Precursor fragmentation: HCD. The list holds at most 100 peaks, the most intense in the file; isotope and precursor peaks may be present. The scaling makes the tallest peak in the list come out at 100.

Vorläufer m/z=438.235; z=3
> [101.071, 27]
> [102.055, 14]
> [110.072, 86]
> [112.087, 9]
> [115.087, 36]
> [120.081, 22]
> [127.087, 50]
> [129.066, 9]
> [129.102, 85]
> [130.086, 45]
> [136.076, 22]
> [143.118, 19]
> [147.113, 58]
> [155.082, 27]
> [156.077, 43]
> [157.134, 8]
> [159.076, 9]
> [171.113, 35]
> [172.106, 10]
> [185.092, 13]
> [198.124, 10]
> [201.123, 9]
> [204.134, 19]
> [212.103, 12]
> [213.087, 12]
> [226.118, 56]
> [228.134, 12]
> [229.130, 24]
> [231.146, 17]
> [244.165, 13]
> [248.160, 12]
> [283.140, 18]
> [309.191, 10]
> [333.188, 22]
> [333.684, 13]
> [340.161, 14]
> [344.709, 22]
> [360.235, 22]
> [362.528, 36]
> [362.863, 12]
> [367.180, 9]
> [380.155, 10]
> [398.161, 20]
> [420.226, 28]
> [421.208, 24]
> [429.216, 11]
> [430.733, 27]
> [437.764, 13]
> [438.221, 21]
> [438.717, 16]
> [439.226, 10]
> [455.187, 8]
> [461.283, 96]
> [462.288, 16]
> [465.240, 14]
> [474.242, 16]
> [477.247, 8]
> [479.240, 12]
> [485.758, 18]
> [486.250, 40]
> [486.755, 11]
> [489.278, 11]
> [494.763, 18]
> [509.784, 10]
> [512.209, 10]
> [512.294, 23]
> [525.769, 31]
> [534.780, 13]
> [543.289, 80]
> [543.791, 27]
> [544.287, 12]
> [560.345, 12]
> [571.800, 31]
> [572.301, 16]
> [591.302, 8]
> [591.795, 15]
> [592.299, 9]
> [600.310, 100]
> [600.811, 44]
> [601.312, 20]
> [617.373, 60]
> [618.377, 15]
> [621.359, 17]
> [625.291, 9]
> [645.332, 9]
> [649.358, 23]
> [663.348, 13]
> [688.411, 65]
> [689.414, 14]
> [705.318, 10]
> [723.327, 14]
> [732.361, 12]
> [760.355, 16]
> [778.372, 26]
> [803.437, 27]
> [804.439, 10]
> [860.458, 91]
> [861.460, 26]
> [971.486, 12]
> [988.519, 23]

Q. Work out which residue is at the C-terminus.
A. Lysine (K).

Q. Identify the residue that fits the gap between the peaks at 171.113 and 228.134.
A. The distance between the peaks is 57.021, which fits the residue mass of glycine (G), 57.021.

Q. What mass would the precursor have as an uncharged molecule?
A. Subtract 1.00728 from the m/z and multiply the result by 3: 1311.683 Da.

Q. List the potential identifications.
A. IGGPQGDAGVTGRK (0.99)

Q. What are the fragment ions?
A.
147.113,y1
360.235,y3
461.283,y4
231.146,y4 2+
617.373,y6
309.191,y6 2+
688.411,y7
344.709,y7 2+
803.437,y8
860.458,y9
430.733,y9 2+
988.519,y10
494.763,y10 2+
543.289,y11 2+
362.528,y11 3+
571.800,y12 2+
600.310,y13 2+
171.113,b2
228.134,b3
625.291,b7
129.102,y1-H2O
130.086,y1-NH3
172.106,y3-NH3 2+
971.486,y10-NH3
485.758,y10-H2O 2+
486.250,y10-NH3 2+
534.780,y11-NH3 2+
591.302,y13-H2O 2+
591.795,y13-NH3 2+
143.118,a2
127.087,int. GP-CO
129.066,int. AG
155.082,int. GP
159.076,int. TG
198.124,int. PQ-CO
201.123,int. VT
212.103,int. GGP
226.118,int. PQ
283.140,int. GPQ
340.161,int. GGPQ
101.071,Q immonium
112.087,R-NH3 immonium
362.863,y11 3+ isotope
462.288,y4 isotope
486.755,y10-NH3 2+ isotope
543.791,y11 2+ isotope
544.287,y11 2+ 2nd isotope
572.301,y12 2+ isotope
592.299,y13-NH3 2+ isotope
600.811,y13 2+ isotope
601.312,y13 2+ 2nd isotope
618.377,y6 isotope
689.414,y7 isotope
804.439,y8 isotope
861.460,y9 isotope